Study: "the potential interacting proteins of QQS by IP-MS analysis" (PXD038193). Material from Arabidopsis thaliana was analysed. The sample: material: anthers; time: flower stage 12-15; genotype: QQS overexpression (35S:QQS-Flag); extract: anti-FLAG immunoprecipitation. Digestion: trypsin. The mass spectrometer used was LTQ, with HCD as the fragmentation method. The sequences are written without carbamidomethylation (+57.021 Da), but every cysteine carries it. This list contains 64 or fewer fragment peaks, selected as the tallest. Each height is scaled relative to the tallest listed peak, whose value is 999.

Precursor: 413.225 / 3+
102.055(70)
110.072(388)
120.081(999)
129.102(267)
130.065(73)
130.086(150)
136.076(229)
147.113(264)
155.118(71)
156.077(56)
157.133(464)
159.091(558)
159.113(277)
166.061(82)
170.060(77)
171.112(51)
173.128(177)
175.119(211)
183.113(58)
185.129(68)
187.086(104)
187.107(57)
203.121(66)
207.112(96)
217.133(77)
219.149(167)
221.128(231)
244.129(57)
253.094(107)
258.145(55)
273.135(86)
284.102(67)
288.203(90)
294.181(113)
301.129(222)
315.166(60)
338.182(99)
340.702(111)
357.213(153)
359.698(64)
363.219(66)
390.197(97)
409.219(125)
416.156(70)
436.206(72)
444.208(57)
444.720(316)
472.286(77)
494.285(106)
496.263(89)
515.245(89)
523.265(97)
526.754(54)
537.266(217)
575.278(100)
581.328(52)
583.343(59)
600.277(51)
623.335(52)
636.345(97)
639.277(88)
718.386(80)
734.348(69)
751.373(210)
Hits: {"VFSSVHSTVFK": "confident"}
Mods: none | Molecular formula: C58H88N14O16 | Theoretical neutral mass: 1236.6503 Da | Bond coverage: 5 of 10 | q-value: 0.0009 | Order not fixed by the main ion series: V1-F2, S3-V5, S7-V9
Labelled peaks: 110.072 is immonium H; 120.081 is immonium F; 129.102 is y1-18; 130.086 is y1-17; 147.113 is y1; 219.149 is a2; 294.181 is y2; 359.698 is y6(2+); 496.263 is y9(2+); 581.328 is y5; 718.386 is y6
Likely also present: ALYHDLNAYR, 3+, precursor 412.54. Ions: 175.119 is y1; 185.129 is b2; 338.182 is y2; 409.219 is y3; 523.265 is y4; 600.277 is b5; 636.345 is y5; 751.373 is y6